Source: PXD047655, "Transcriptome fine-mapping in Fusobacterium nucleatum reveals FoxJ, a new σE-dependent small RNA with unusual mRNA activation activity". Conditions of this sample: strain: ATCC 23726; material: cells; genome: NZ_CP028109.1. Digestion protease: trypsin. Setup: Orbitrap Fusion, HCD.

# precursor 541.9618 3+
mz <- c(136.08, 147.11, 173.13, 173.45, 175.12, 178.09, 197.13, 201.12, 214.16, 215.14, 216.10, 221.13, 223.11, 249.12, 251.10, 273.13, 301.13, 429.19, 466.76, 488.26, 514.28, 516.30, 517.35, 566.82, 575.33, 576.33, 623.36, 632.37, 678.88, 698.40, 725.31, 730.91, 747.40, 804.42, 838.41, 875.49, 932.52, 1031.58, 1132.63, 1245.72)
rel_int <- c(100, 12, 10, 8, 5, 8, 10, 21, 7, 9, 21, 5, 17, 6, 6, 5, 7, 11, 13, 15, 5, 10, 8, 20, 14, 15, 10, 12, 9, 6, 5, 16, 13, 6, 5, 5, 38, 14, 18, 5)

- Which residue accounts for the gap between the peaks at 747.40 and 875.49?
  For a gap of 128.09, the match is lysine (K), with residue mass 128.09.

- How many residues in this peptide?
  Length: 14 residues.

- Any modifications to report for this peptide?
  None.

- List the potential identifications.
  YSQITVGKDDRITK (99%)

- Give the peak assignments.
  imm. Y: 136.08
y8: 932.52
internal SQ: 216.10
internal TV: 201.12
y10++: 566.82
y10: 1132.63
a2: 223.11
y13++: 730.91
y9: 1031.58
y8++: 466.76
y6: 747.40
y5: 632.37
y1: 147.11
y9++: 516.30
internal TV-CO: 173.13
internal IT-H2O: 197.13
y11++: 623.36
internal IT: 215.14
y12-NH3++: 678.88
y4: 517.35
b2: 251.10
y11: 1245.72
y7: 875.49

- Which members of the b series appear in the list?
  b2.

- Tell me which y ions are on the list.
  y1, y4, y5, y6, y7, y8, y9, y10, y11 and y13.